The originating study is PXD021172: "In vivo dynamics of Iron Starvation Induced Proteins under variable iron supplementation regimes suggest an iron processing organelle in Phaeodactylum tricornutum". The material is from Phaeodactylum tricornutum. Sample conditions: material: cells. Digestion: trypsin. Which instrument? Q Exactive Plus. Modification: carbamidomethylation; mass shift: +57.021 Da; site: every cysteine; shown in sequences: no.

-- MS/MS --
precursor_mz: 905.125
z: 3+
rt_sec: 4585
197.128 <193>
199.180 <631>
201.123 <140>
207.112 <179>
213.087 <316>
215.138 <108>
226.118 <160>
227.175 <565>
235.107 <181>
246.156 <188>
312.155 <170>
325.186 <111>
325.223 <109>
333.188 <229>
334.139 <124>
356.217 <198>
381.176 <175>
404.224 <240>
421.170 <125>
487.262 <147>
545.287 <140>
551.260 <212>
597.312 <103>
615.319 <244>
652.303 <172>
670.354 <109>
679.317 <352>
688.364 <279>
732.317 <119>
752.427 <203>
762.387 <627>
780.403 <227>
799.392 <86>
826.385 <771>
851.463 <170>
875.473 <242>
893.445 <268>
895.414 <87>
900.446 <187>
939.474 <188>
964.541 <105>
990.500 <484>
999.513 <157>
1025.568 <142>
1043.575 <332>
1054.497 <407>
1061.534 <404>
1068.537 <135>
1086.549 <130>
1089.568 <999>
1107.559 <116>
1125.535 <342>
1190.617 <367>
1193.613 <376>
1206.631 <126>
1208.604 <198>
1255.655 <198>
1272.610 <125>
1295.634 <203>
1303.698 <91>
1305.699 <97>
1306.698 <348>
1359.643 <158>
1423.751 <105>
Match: LLEPVKESFPDVSFADIFQM(+15.99)ASAR
Reliability: 99%
Elemental formula: C123H189N29O38S
Calculated mass: 2712.3469 Da
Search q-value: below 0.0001
Organism: Phaeodactylum tricornutum
Neutral mass: 2712.353 Da
Order not shown by the fragments: P4-F9, P10-D11, A23-R24
What each peak is: {"199.180": "a2", "227.175": "b2", "246.156": "y2", "312.155": "PDV internal", "325.223": "PVK internal", "333.188": "y3", "334.139": "FAD internal", "356.217": "b3", "404.224": "y4", "421.170": "SFAD internal", "487.262": "y5-CH4SO", "551.260": "y5", "615.319": "y6-CH4SO", "679.317": "y6", "688.364": "PVKESF internal", "762.387": "y7-CH4SO", "826.385": "y7", "875.473": "y8-CH4SO", "939.474": "y8", "990.500": "y9-CH4SO", "1025.568": "b9-H2O", "1043.575": "b9", "1054.497": "y9", "1061.534": "y10-CH4SO", "1125.535": "y10", "1208.604": "y11-CH4SO", "1255.655": "b11", "1272.610": "y11", "1295.634": "y12-CH4SO", "1359.643": "y12", "1423.751": "b13-H2O"}